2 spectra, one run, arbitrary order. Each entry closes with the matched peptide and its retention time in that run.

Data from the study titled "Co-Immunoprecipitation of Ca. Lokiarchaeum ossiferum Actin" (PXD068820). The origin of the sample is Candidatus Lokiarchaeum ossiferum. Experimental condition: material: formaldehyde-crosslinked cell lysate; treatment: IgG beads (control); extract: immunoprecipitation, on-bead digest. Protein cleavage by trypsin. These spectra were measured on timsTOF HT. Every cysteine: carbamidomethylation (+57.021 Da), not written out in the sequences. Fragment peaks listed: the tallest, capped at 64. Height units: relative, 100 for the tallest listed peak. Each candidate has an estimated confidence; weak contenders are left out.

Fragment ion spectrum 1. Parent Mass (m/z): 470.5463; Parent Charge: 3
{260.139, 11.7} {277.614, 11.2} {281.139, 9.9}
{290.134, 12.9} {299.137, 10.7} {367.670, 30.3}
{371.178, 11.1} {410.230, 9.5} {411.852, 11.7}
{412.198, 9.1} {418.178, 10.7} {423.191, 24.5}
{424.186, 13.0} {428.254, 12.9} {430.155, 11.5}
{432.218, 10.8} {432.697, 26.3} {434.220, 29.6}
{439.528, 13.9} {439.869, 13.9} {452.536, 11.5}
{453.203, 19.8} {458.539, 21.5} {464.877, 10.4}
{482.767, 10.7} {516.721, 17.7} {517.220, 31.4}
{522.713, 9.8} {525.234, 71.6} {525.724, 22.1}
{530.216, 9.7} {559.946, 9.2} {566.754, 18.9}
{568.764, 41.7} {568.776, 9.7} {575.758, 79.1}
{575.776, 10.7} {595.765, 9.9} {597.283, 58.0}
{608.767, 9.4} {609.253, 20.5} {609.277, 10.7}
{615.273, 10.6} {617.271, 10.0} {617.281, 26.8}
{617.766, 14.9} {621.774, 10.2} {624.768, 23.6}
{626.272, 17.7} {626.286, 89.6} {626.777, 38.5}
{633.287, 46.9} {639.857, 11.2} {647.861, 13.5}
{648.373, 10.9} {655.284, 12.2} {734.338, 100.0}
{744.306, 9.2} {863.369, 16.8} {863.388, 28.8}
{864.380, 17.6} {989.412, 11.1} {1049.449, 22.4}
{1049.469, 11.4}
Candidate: GTTTWEHYQMR
Confidence: 0.99
Assigned peaks:
367.670	y5^2+
423.191	y6-H2O^2+
434.220	y3
464.877	prec-NH3^3+
516.721	y7-NH3^2+
525.234	y7^2+
566.754	y8-H2O^2+
575.758	y8^2+
597.283	y4
609.253	b10-H2O^2+
617.281	y9-H2O^2+
617.766	y9-NH3^2+
626.286	y9^2+
734.338	y5
863.388	y6
1049.469	y7
Recorded at 29.1 min

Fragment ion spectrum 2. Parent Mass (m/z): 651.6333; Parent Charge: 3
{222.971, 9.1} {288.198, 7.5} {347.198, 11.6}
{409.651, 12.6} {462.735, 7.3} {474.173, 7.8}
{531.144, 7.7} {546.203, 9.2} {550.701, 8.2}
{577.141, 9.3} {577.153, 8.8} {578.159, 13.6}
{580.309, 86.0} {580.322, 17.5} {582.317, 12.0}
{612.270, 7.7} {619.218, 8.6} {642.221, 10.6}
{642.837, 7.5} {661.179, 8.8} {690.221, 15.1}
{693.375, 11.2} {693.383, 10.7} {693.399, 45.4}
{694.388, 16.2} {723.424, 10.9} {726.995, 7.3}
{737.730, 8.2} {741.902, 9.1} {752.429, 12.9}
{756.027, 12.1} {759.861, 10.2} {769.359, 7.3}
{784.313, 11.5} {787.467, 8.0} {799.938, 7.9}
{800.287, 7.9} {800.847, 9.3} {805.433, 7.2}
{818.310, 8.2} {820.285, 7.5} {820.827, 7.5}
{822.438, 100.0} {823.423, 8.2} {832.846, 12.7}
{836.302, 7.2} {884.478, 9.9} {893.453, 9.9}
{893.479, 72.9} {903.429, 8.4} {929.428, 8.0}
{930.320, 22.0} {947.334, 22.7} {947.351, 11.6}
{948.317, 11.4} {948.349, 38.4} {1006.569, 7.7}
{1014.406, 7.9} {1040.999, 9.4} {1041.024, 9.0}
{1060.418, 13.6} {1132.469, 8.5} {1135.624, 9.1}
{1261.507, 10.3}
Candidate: N[Deamidated]GDCELQELAEIYEIR
Confidence: 0.95
Assigned peaks:
288.198	y2
347.198	y5^2+
577.153	b5
580.309	y4
693.399	y5
800.287	b7-H2O
818.310	b7
822.438	y6
893.479	y7
930.320	b8-NH3
947.334	b8
1006.569	y8
1060.418	b9
Recorded at 64.2 min